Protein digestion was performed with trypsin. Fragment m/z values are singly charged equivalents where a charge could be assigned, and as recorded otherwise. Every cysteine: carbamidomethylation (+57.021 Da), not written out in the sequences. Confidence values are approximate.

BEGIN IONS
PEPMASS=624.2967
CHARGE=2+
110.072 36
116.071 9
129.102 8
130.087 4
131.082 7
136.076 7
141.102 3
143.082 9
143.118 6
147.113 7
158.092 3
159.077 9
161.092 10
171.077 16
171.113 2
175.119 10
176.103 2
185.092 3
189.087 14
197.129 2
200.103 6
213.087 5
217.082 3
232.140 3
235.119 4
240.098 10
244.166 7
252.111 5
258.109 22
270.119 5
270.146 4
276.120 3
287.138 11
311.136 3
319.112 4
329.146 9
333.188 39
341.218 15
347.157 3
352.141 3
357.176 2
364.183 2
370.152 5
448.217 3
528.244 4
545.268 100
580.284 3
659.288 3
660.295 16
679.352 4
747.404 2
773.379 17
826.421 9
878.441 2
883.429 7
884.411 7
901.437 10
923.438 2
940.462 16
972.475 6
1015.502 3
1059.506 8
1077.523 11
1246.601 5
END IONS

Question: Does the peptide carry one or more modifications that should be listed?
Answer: Negative.

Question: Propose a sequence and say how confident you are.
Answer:
1. STSAQLDPDTGR (prob. 99%)

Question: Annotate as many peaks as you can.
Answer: int. SA-CO 131.082 | y1-NH3 158.092 | int. SA 159.077 | a2 161.092 | b2-H2O 171.077 | y1 175.119 | int. DP-CO 185.092 | b2 189.087 | int. AQ 200.103 | int. DP 213.087 | int. DT 217.082 | y2 232.140 | b3-H2O 258.109 | b3 276.120 | int. SAQ 287.138 | b4-H2O 329.146 | y3 333.188 | b4 347.157 | int. QLD 357.176 | y4 448.217 | y5-NH3 528.244 | y5 545.268 | y6 660.295 | y7 773.379 | y8-H2O 883.429 | y8-NH3 884.411 | y8 901.437 | y9 972.475 | y10 1059.506

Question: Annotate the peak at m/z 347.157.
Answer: m/z 347.157 is b4: the first 4 residues (STSA), charge 1+.

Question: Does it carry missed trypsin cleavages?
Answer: No missed sites.

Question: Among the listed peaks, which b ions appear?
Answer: b2, b3 and b4.

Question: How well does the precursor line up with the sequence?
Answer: The calculated value is m/z 624.2968, and the resulting error is -0.1 ppm.